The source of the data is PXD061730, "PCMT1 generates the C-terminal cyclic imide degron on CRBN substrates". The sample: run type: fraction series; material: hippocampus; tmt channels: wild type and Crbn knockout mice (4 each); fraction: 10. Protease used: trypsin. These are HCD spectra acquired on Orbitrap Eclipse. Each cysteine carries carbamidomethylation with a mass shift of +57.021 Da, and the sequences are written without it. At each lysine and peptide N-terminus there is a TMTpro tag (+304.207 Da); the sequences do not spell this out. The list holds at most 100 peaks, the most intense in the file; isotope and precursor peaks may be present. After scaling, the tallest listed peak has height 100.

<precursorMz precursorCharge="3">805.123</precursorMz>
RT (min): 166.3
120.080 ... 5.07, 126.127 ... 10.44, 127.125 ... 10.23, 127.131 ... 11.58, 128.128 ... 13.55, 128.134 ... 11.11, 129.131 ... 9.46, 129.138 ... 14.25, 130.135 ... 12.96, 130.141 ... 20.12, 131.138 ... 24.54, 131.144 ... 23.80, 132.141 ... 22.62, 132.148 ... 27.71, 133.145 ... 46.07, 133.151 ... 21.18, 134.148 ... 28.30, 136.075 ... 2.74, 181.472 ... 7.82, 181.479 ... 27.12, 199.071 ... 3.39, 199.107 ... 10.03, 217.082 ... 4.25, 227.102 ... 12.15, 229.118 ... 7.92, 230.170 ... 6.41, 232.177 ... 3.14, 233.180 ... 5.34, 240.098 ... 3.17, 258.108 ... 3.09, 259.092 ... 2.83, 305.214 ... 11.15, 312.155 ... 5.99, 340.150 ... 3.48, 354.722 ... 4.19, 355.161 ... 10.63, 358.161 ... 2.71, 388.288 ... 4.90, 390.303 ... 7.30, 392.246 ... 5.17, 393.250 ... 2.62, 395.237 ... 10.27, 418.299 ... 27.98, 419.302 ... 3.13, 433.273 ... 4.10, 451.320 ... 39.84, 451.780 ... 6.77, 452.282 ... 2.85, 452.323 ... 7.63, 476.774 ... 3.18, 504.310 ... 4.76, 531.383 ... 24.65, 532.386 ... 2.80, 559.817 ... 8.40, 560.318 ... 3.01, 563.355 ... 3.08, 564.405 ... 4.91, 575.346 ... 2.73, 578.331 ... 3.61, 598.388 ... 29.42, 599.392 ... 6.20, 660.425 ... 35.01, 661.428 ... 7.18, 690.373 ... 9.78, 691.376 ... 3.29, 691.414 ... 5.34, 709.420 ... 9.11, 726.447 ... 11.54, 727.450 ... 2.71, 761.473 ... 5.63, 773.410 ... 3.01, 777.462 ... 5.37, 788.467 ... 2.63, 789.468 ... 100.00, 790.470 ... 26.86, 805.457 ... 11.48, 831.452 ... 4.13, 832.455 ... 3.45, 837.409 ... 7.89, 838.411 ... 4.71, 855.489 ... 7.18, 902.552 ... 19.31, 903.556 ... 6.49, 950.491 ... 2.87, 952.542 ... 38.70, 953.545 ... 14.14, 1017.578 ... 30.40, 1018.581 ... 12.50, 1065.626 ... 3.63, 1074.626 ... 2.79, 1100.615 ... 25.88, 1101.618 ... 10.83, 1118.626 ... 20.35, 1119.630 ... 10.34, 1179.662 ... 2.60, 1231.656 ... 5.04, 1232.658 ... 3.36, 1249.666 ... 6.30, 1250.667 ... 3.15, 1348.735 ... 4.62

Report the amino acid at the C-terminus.
Lysine (K).

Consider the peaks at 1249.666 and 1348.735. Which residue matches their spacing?
A residue mass of 99.068, that of valine (V), matches the observed gap of 99.069.

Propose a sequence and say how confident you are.
ILEEIDTMVLPEQFK - 99%

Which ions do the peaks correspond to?
b4	789.468
reporter	133.145
y1	451.320
y5	952.542
b3	660.425
b6	1017.578
y2	598.388
reporter	134.148
b1	418.299
reporter	132.148
b4 isotope	790.470
b7-H2O	1100.615
b2	531.383
reporter	131.138
reporter	131.144
reporter	132.141
reporter	133.151
b7	1118.626
reporter	130.141
b5	902.552
reporter	129.138
y5 isotope	953.545
reporter	128.128
reporter	130.135
b6 isotope	1018.581
int(PE)	227.102
reporter	127.131
y3	726.447
whole tag	305.214
reporter	128.134
b7-H2O isotope	1101.618
int(PEQ)	355.161
reporter	126.127
b7 isotope	1119.630
reporter	127.125
int(PE-CO)	199.107
reporter	129.131
y3-NH3	709.420
int(ID)	229.118
y1 isotope	452.323
a1	390.303
b3 isotope	661.428
y4	855.489
b5 isotope	903.556
b8	1249.666
y2 isotope	599.392
a4	761.473
imm(F)	120.080
b8-H2O	1231.656
b9	1348.735
int(DT)	217.082
y6	1065.626
int(EID-H2O)	340.150
int(DT-H2O)	199.071
b8-H2O isotope	1232.658
y5++	476.774
int(EQ-H2O)	240.098
b8 isotope	1250.667
b1 isotope	419.302
int(EQ)	258.108
int(EE)	259.092
b2 isotope	532.386
int(EID)	358.161
y3 isotope	727.450

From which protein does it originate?
BAG family molecular chaperone regulator 1 (Bag1, Q60739, Mus musculus), residues 298 to 312.

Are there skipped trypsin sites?
No site was missed.